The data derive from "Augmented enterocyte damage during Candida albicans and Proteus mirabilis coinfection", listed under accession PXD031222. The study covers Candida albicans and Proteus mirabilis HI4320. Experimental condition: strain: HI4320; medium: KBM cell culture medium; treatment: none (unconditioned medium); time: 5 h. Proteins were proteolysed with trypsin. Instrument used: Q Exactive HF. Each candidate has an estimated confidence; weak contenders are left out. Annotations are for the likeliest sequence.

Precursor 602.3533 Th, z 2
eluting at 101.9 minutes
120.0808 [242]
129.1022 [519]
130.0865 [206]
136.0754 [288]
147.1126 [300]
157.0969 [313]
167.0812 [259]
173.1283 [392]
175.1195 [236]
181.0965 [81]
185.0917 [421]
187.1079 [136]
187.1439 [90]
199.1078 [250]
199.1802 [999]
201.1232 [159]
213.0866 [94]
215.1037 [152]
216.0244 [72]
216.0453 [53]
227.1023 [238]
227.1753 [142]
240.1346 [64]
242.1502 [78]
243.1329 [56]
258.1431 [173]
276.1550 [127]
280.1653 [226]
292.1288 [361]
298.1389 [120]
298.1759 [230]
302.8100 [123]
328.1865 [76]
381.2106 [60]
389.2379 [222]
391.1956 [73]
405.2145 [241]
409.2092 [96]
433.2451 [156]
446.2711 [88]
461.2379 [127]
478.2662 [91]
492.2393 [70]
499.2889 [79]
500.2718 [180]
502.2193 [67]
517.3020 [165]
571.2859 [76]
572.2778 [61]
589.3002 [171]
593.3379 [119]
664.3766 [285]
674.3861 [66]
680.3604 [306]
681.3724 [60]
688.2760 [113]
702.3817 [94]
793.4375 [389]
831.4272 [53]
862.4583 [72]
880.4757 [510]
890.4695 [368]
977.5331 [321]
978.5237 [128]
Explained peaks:
- 129.1022: y1-H2O
- 130.0865: y1-NH3
- 136.0754: imm Y
- 147.1126: y1
- 199.1802: a2
- 227.1753: b2
- 258.1431: y2-H2O
- 276.1550: y2
- 280.1653: internal IPS-H2O
- 298.1759: internal IPS
- 389.2379: y3
- 405.2145: internal LYQ
- 461.2379: internal PSLY
- 499.2889: y4-H2O
- 500.2718: y4-NH3
- 517.3020: y4
- 589.3002: internal PSLYQ
- 680.3604: y5
- 702.3817: internal PSLYQL
- 793.4375: y6
- 862.4583: y7-H2O
- 880.4757: y7
- 977.5331: y8
Suggested sequence: LIPSLYQLEK, 99%
Modified residues: none; Monoisotopic mass: 1202.6911 Da; Error: +0.8 ppm; Intensity explained: 50%; Backbone bonds with an ion: 8 of 9; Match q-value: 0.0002; Source protein: Glucose-6-phosphate 1-dehydrogenase (zwf, B4EVU4); Position in protein: 26-35; Taxon: Proteus mirabilis; Neutral mass: 1202.692 Da; Order taken from the database: none
Likely co-fragmented peptide: GEKEEDILPEAFATVR (3+, m/z 601.98): y1 175.1195, y4 446.2711, y5 593.3379, y6 664.3766, b6 688.2760, y8 890.4695